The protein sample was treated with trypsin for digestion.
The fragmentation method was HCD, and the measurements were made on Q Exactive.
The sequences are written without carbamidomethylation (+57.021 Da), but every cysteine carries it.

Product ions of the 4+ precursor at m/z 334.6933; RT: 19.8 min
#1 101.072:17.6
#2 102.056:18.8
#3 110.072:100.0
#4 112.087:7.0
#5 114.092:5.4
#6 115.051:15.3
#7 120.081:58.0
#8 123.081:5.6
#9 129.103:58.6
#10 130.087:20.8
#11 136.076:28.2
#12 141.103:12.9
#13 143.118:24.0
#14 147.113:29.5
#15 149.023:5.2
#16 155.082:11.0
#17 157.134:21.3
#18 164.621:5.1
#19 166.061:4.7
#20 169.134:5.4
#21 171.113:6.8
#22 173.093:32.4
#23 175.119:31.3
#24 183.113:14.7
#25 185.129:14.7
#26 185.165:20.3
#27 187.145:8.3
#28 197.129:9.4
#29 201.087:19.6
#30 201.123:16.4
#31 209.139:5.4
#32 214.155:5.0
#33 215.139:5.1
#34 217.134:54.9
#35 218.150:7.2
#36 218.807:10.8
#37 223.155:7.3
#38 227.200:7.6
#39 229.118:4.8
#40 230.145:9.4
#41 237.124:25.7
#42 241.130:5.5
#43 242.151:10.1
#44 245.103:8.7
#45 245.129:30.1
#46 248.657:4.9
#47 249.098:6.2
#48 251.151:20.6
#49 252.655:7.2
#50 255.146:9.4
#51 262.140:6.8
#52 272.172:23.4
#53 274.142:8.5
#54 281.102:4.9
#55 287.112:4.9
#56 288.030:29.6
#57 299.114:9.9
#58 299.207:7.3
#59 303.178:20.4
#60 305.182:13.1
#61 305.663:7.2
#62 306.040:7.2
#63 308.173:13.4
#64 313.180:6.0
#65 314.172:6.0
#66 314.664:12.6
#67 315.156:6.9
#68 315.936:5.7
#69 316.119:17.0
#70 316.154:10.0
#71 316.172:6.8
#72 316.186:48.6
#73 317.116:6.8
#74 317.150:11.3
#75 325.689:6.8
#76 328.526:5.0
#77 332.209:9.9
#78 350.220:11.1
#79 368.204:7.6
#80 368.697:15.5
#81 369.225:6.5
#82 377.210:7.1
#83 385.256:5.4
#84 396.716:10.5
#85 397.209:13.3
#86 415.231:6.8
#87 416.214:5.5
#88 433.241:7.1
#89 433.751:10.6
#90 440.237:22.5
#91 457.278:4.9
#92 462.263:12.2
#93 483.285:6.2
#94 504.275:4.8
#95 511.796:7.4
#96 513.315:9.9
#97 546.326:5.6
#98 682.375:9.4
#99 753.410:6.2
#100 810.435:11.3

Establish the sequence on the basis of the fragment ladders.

Taking the precursor at m/z 334.6933 with its charge of 4+, we get a neutral mass of 1334.744 Da.

Starting from water plus a proton (19.018), the y series reads from the C-terminus:
y1 175.119: +156.101 = R
y2 303.178: +128.059 = Q
y3 440.237: +137.059 = H
y ion 682.375: +242.138 = a gap (could be E + L/I, or K + N, in either order)
y ion 810.435: +128.060 = Q
Intact peptide (MH+) less the final y ion: 525.32 = an unread stretch

b ladder as read from the N-terminus, with a proton (1.007) as the base:
b2 185.129: +184.122 = a gap (could be A + L/I, in either order)
b3 314.172: +129.043 = E

Joining the ladders at b 314.172 and y 810.435: 212.15 = a gap (could be L/I + V, in either order)

These steps get as far as [184.122]E[212.15]Q[242.138]HQR, leaving the gaps open.

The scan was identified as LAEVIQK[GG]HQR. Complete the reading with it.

LA weighs 184.121, for the gap of 184.122.
VI weighs 212.152, for the gap of 212.15.
K[GG] weighs 242.138, for the gap of 242.138.
Peptide mass: 1334.742 Da (calculated).

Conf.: 0.99
Fragment ions: {"175.119": "y1", "303.178": "y2", "440.237": "y3", "682.375": "y4", "810.435": "y5", "462.263": "y6++", "511.796": "y7++", "185.129": "b2", "314.172": "b3", "397.209": "y5-NH3++", "157.134": "a2", "101.072": "immonium Q", "102.056": "immonium E", "110.072": "immonium H", "112.087": "immonium R-NH3"}